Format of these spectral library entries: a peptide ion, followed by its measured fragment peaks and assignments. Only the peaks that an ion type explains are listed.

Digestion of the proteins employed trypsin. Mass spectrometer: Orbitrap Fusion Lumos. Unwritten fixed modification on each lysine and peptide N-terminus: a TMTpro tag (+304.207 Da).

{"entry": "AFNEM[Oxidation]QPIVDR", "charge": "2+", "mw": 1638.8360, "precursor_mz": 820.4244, "peaks": {"175.119": [861, "y1+"], "305.215": [301, "cleaved tag"], "348.255": [218, "a1+"], "376.251": [746, "b1+"], "523.320": [313, "b2+"], "582.323": [221, "y5-NH3+"], "599.351": [637, "y5+"], "609.367": [202, "a3+"], "637.362": [249, "b3+"], "727.411": [224, "y6+"], "738.413": [292, "a4+"], "766.405": [701, "b4+"], "788.424": [9999, "precursor-CH4SO++"], "810.444": [472, "y7-CH4SO+"], "811.424": [228, "precursor-H2O++"], "849.441": [249, "b5-CH4SO+"], "913.444": [200, "b5+"], "977.501": [515, "b6-CH4SO+"], "1041.497": [332, "b6+"], "1053.535": [284, "y9-CH4SO+"], "1200.604": [415, "y10-CH4SO+"]}}
Reliability: 99%

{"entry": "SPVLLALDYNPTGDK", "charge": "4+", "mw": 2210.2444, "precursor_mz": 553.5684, "peaks": {"392.245": [5179, "b1+"], "451.320": [5814, "y1+"], "560.370": [2516, "a3+"], "566.344": [2469, "y2+"], "588.366": [9999, "b3+"], "623.366": [4120, "y3+"], "701.453": [7946, "b4+"], "821.468": [2723, "y5+"]}}
Reliability: 99%